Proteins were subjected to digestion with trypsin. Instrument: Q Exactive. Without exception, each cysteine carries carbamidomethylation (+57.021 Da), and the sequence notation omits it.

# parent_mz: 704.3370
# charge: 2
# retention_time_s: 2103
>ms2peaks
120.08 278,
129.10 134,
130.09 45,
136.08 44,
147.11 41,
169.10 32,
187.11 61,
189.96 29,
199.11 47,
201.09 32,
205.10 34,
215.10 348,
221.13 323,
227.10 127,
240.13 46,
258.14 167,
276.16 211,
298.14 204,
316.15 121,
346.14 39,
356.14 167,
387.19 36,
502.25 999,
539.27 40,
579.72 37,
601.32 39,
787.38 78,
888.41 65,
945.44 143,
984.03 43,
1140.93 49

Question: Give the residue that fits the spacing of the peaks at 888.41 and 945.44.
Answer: With a residue mass of 57.02, glycine (G) matches the gap of 57.03.

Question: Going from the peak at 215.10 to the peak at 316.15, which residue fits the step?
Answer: The observed gap, 101.05, agrees with the residue mass of threonine (T), 101.05.

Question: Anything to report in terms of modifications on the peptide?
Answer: No modification to report.

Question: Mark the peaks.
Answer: y1 +K 147.11; y2 +E 276.16; y4 +PE 502.25; y5 +V 601.32; y7 +GE 787.38; y8 +T 888.41; y9 +G 945.44; b2 +VD 215.10; b3 +T 316.15; y1-H2O 129.10; y1-NH3 130.09; y2-H2O 258.14; y3-H2O 387.19; b3-H2O 298.14; a2 187.11; internal PE-CO 199.11; internal FG 205.10; internal PE 227.10; internal PEE 356.14; imm(F) 120.08

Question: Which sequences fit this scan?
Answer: VDTFGTGEVPEEK
Reliability: firm, 99%

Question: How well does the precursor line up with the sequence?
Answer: Theoretical m/z 704.3355; mass error +2.1 ppm.

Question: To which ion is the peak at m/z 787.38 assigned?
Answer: At m/z 787.38: y7, corresponding to the last 7 residues (GEVPEEK), charge 1+.

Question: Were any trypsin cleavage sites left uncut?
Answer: Zero.